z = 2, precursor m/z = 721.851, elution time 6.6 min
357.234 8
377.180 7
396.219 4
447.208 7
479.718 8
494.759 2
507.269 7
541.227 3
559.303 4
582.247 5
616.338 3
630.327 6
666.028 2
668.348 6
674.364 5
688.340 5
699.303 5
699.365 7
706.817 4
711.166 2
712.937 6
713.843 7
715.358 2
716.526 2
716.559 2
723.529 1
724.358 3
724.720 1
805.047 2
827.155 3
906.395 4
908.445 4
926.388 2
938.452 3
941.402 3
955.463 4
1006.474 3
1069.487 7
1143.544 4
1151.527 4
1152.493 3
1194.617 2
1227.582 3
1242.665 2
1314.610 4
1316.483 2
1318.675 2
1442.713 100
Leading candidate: KYGWEYNQQVK (0.90)
Modifications: none | Backbone bonds with an ion: 6 of 10 | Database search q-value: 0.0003 | Protein: Thioredoxin reductase 3 (Txnrd3, Q99MD6) | Location: 238-248 | Protein's organism: Mus musculus | Order not fixed by the main ion series: G3-W4, E5-Y6, Q9-K11
Fragment assignments: y5 = 616.34; y7 = 908.45; y9 = 1151.53; y10 = 1314.61; b7 = 941.40; b8 = 1069.49

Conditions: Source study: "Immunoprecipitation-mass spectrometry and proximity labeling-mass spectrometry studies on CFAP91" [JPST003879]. Organism(s): Mus musculus. Conditions of this sample: method: nanoLC-MS/MS, timsTOF Pro. Digested with trypsin.